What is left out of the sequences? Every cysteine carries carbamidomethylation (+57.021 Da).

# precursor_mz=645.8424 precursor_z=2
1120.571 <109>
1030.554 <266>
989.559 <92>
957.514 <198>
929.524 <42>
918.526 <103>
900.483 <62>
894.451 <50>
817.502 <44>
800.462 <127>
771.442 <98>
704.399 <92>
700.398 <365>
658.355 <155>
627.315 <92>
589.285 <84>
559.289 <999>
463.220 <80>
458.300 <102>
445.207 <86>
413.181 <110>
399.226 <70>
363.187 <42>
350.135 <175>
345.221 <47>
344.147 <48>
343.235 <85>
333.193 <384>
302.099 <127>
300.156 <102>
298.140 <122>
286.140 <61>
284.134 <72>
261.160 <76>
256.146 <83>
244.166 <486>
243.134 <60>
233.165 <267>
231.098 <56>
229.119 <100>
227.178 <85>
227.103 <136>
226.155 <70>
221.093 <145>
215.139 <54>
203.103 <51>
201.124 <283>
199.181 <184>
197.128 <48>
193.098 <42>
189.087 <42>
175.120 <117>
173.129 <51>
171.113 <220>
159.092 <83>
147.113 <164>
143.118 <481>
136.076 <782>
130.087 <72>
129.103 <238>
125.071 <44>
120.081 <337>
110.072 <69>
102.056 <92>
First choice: AVYGELVPEWK (0.99)
Elemental formula: C62H91N13O17
Precursor mass error: +3.6 ppm
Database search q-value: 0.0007
From protein: Beta-lactamase-related domain-containing protein (SMACR_05655, A0A8S8ZLG5)
Species: Sordaria macrospora
Measured neutral mass: 1289.670 Da
Order taken from the database: A1-V2, P8-E9
Matched peaks: 559.289 [y4]; 136.076 [imm. Y]; 143.118 [a2]; 333.193 [y2]; 129.103 [y1-H2O]; 171.113 [b2]; 957.514 [y8]; 350.135 [int YGE]; 147.113 [y1]; 658.355 [y5]; 221.093 [int YG]; 227.103 [int PE]; 413.181 [int PEW]; 1120.571 [y9]; 300.156 [int GEL]; 771.442 [y6]; 102.056 [imm. E]; 445.207 [y3-NH3]; 159.092 [imm. W]; 463.220 [int YGEL]; 130.087 [y1-NH3]; 399.226 [int GELV]; 900.483 [y7]; 243.134 [int EL]; 215.139 [int EL-CO]; 197.128 [int VP]; 193.098 [int YG-CO]

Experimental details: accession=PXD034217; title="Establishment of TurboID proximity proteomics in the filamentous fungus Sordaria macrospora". The sample was obtained from Sordaria macrospora. The sample: material: mycelium; medium: Sordaria Westergaard's medium with 50 nM biotin and 40 mg/L arginine; time: 4 days growth; treatment: biotin boost 10 µM, 30 min; extract: biotin affinity purification (Strep-Tactin). Proteolytic enzyme: trypsin. Analysis was carried out on Q Exactive HF. Fragment m/z values are singly charged equivalents where a charge could be assigned, and as recorded otherwise.